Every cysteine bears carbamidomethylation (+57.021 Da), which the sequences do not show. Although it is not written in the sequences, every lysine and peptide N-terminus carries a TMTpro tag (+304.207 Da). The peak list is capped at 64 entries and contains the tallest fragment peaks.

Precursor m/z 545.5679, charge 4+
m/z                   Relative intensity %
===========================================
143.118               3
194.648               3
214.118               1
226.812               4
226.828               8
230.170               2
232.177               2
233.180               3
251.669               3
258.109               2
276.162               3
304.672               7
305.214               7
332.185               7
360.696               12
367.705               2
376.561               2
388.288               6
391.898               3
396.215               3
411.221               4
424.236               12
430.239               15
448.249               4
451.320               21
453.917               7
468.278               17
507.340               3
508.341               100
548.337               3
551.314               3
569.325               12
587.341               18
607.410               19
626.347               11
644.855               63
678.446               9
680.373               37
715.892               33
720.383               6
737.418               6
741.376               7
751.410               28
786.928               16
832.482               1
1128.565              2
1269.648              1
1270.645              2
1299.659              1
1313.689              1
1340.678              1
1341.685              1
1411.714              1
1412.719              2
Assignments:
451.320	y1 +K
508.341	y2 +G
607.410	y3 +V
678.446	y4 +A
468.278	b1 +Y
569.325	b2 +T
626.347	b3 +G
741.376	b4 +N[Deamidated]
587.341	b5^2 +K
644.855	b6^2 +D
680.373	b7^2 +A
715.892	b8^2 +A
751.410	b9^2 +A
786.928	b10^2 +A
551.314	b2-18
214.118	int AAA
258.109	int DAA
548.337	int N[Deamidated]K
720.383	int GN[Deamidated]KD
305.214	intact tag
Candidate peptides:
  YTGN[Deamidated]KDAAAAVGK: 0.99
PTMs: deamidation on N4
Formula: C78[13C]21H162N18[15N]6O29
Theoretical neutral mass: 2178.2466 Da
Mass error: -1.9 ppm
Share of listed intensity explained: 74%
Backbone bonds with an ion: 12 of 12
Residues the ladder does not order: none

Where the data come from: The digesting enzyme was trypsin. Acquired on Orbitrap Fusion Lumos.